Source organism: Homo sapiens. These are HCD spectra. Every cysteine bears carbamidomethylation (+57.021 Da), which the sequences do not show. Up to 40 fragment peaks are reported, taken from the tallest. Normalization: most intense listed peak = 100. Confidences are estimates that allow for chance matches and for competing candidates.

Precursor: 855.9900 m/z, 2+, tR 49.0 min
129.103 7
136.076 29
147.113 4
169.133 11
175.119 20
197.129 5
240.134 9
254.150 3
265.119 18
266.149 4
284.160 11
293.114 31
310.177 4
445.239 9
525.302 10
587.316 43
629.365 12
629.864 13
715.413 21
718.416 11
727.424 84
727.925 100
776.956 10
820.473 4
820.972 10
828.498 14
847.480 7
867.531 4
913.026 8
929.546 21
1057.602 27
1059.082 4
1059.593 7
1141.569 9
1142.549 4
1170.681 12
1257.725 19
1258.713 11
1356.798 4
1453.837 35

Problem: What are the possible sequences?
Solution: ASVPVSLQTLKPVTDR
Estimated probability: 99%

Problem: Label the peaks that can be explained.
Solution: 169.133 [internal VP-CO] | 175.119 [y_1] | 197.129 [internal VP] | 240.134 [b_3-H2O] | 266.149 [internal SVP-H2O] | 284.160 [internal SVP] | 525.302 [internal PVSLQ] | 587.316 [y_5] | 629.365 [y_11^2+] | 629.864 [y_11^2+ 13C] | 715.413 [y_6] | 718.416 [y_13-H2O^2+] | 727.424 [y_13^2+] | 727.925 [y_13^2+ 13C] | 776.956 [y_14^2+] | 820.473 [y_15^2+] | 828.498 [y_7] | 847.480 [parent-NH3^2+] | 929.546 [y_8] | 1057.602 [y_9] | 1170.681 [y_10] | 1257.725 [y_11] | 1356.798 [y_12] | 1453.837 [y_13]

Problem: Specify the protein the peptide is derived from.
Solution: WD repeat-containing protein WRAP73 (WRAP73, Q9P2S5), residues 311 to 326.